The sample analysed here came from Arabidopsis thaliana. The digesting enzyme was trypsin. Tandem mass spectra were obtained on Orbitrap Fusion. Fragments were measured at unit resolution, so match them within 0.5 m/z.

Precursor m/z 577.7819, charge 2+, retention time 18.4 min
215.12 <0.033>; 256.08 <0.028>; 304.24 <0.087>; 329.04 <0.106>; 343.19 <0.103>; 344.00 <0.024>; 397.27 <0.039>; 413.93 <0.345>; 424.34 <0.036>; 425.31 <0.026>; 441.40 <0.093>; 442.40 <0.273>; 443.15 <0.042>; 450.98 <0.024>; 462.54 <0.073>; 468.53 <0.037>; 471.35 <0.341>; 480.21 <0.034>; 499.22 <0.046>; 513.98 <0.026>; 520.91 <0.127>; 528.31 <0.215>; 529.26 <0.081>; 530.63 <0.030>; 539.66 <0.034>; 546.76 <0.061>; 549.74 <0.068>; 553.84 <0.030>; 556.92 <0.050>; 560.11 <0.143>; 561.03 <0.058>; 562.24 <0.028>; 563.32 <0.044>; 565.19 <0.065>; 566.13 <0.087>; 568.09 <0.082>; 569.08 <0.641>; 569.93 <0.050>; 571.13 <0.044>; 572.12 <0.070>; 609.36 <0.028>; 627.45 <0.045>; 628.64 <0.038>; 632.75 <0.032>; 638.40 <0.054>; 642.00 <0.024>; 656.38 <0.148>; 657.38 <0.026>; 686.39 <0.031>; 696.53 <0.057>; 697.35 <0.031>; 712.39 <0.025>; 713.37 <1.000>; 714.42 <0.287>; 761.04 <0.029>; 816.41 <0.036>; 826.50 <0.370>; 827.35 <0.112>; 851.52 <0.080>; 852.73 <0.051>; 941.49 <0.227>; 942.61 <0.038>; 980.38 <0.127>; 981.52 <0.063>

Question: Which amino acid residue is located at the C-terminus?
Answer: Arginine, symbol R.

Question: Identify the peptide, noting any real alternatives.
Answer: GGVDLGQSHER
Est. probability: 99%
Also possible: nothing close

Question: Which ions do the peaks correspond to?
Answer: y6 at 713.37; precursor-18^2 at 569.08; y7 at 826.50; y7^2 at 413.93; y8^2 at 471.35; b8 at 714.42; b5 at 442.40; y8 at 941.49; y4 at 528.31; y5 at 656.38; b10 at 980.38; y9^2 at 520.91; y7 M+1 at 827.35; y5^2 or b4 at 329.04; y3 at 441.40; y2 at 304.24; y4 M+1 at 529.26; b9 at 851.52; b10 M+1 at 981.52; y5-18 at 638.40; b6 at 499.22; b7 at 627.45; y8 M+1 at 942.61; a8 at 686.39; b7-18 at 609.36; y5 M+1 at 657.38

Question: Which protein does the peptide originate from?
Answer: MACPF domain-containing protein NSL1 (NSL1, Q9SGN6), residues 275 to 285; it is shared, with other genes numbering 1.

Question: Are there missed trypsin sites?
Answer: Missed sites: 0.